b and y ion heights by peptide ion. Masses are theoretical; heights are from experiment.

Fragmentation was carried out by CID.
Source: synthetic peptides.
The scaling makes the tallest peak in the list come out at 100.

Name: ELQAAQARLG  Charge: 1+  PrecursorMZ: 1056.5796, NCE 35
> 345.224;1 "y_3"
> 371.193;2 "b_3"
> 416.262;4 "y_4"
> 442.230;2 "b_4"
> 513.267;6 "b_5"
> 544.320;3 "y_5"
> 615.357;7 "y_6"
> 641.325;4 "b_6"
> 686.394;9 "y_7"
> 712.362;6 "b_7"
> 814.453;6 "y_8"
> 868.464;61 "b_8"
> 927.537;100 "y_9"
> 981.548;23 "b_9"

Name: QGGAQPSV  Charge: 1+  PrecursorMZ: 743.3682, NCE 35
> 243.109;2 "b_3"
> 302.171;69 "y_3"
> 314.146;18 "b_4"
> 430.230;11 "y_4"
> 442.204;100 "b_5"
> 501.267;4 "y_5"
> 539.257;6 "b_6"
> 558.288;3 "y_6"
> 615.310;5 "y_7"
> 626.289;24 "b_7"

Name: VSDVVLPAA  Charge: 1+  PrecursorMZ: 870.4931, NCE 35
> 258.145;1 "y_3"
> 302.135;2 "b_3"
> 371.229;7 "y_4"
> 401.203;5 "b_4"
> 470.297;2 "y_5"
> 500.271;6 "b_5"
> 613.356;100 "b_6"
> 710.408;4 "b_7"
> 781.445;18 "b_8"

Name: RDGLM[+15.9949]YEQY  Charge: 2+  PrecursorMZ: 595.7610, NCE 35
> 182.081;17 "y_1"
> 272.135;2 "b_2"
> 295.142;2 "b_5^2+"
> 310.140;39 "y_2"
> 329.157;2 "b_3"
> 376.673;3 "b_6^2+"
> 439.182;7 "y_3"
> 441.195;36 "b_7^2+"
> 442.241;13 "b_4"
> 505.224;100 "b_8^2+"
> 589.276;21 "b_5"
> 602.246;6 "y_4"
> 749.281;5 "y_5"
> 752.340;27 "b_6"
> 862.365;2 "y_6"
> 881.382;51 "b_7"
> 919.387;2 "y_7"
> 1009.441;56 "b_8"

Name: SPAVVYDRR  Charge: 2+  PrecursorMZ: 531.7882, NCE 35
> 175.119;25 "y_1"
> 185.092;5 "b_2"
> 256.129;19 "b_3"
> 305.159;1 "y_4^2+"
> 331.220;100 "y_2"
> 354.693;3 "y_5^2+"
> 355.198;27 "b_4"
> 404.227;10 "y_6^2+"
> 439.746;65 "y_7^2+"
> 444.732;7 "b_8^2+"
> 446.247;3 "y_3"
> 454.266;25 "b_5"
> 488.272;13 "y_8^2+"
> 609.310;5 "y_4"
> 617.329;8 "b_6"
> 708.379;7 "y_5"
> 732.356;78 "b_7"
> 807.447;4 "y_6"
> 878.484;2 "y_7"
> 888.457;14 "b_8"

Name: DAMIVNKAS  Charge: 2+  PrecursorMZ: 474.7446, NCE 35
> 177.087;3 "y_2"
> 187.071;6 "b_2"
> 305.182;3 "y_3"
> 316.192;2 "y_6^2+"
> 318.112;27 "b_3"
> 381.713;17 "y_7^2+"
> 386.705;35 "b_7^2+"
> 417.231;3 "y_8^2+"
> 419.225;18 "y_4"
> 422.223;100 "b_8^2+"
> 431.196;54 "b_4"
> 518.293;77 "y_5"
> 530.264;15 "b_5"
> 631.377;34 "y_6"
> 644.307;7 "b_6"
> 762.418;8 "y_7"
> 772.402;17 "b_7"
> 843.439;67 "b_8"

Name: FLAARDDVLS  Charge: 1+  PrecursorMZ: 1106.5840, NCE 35
> 559.335;10 "b_5"
> 674.362;17 "b_6"
> 704.357;2 "y_6"
> 775.394;3 "y_7"
> 789.389;100 "b_7"
> 846.432;5 "y_8"
> 888.457;24 "b_8"
> 959.516;3 "y_9"
> 1001.541;61 "b_9"